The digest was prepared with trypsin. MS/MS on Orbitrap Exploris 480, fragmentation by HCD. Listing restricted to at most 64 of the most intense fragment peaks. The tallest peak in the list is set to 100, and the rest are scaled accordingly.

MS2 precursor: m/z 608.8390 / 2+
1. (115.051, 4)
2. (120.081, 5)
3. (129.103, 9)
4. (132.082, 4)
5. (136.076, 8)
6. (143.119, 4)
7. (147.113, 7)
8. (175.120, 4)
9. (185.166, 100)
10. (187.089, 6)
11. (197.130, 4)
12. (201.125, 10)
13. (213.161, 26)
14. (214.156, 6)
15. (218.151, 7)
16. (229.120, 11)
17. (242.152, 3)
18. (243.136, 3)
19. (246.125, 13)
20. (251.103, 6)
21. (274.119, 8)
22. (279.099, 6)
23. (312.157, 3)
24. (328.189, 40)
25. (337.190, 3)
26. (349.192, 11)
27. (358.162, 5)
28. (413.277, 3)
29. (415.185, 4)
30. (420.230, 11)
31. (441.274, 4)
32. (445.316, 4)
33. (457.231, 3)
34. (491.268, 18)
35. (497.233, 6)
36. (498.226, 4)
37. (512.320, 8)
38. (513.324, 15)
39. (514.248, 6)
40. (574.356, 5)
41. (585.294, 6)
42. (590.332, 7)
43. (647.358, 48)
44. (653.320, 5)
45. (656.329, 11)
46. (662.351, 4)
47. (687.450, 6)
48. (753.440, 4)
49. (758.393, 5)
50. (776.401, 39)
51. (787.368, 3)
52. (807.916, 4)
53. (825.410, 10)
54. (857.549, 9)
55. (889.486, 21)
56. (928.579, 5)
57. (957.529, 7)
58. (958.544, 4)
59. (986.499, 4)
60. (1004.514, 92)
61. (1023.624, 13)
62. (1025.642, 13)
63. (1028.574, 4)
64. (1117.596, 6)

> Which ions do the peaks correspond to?
| m/z | ion |
|---|---|
| 185.17 | a2 |
| 1004.51 | y10 |
| 647.36 | y7 |
| 328.19 | b3 |
| 776.40 | y8 |
| 213.16 | b2 |
| 889.49 | y9 |
| 491.27 | y5 |
| 420.23 | y4 |
| 349.19 | y3 |
| 229.12 | internal-ID |
| 201.13 | y2-NH3 |
| 129.10 | y1-H2O |
| 218.15 | y2 |
| 590.33 | y6 |
| 147.11 | y1 |
| 1117.60 | y11 |
| 358.16 | internal-DLE |
| 758.39 | y8-H2O |
| 986.50 | y10-H2O |
| 415.19 | internal-DLEG |
| 441.27 | b4 |
| 243.14 | internal-LE |
| 413.28 | a4 |
| 242.15 | internal-VAA |

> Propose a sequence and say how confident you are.
1. VIDLEGVAAMAK | 99%

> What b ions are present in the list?
b2, b3 and b4.

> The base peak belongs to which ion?
At m/z 185.166 the ion is a2, which denotes the first 2 residues (VI), charge 1+, minus CO.

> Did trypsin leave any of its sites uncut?
It has none.